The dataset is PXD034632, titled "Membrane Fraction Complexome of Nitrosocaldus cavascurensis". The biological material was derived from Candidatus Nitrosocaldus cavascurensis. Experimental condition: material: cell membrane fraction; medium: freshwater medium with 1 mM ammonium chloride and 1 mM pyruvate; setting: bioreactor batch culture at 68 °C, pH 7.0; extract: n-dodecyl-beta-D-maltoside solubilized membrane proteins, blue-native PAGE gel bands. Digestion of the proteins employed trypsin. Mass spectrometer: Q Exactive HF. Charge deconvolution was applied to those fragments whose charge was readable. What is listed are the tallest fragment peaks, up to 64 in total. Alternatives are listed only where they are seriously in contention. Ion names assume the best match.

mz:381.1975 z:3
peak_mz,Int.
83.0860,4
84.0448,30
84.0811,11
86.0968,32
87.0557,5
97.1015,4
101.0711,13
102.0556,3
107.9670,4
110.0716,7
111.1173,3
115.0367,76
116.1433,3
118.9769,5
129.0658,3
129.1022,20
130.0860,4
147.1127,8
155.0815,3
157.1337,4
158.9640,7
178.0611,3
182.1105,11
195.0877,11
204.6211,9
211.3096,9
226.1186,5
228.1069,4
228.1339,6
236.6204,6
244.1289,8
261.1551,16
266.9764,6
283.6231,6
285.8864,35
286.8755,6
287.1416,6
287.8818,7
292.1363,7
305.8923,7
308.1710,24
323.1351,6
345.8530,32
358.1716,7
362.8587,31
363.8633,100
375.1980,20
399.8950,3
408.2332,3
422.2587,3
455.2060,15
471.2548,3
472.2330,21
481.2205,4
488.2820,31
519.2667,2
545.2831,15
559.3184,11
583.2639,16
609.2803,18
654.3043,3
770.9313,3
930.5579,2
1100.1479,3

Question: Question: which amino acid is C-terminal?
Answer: It is lysine (K).

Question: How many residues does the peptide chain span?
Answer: Peptide length = 10 residues.

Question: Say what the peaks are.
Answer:
- L/I immonium, 86.10
- y4, 488.28
- Q-NH3 immonium, 84.04
- b3, 308.17
- y1-H2O, 129.10
- y3, 375.20
- y2, 261.16
- b5, 583.26
- b4, 455.21
- Q immonium, 101.07
- K-NH3 immonium, 84.08
- b2, 195.09
- y5, 559.32
- y2-NH3, 244.13
- y1, 147.11
- y3-NH3, 358.17
- b5++, 292.14
- H immonium, 110.07
- b5-NH3++, 283.62
- N immonium, 87.06
- y1-NH3, 130.09
- b4++, 228.11
- y4-NH3, 471.25
- b6, 654.30
- b5-CH4SO, 519.27

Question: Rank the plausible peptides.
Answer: GHLM(+15.99)QALNNK - firm, 99%

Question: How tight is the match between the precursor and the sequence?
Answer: Compared with the calculated m/z (381.1976), the error amounts to -0.3 ppm.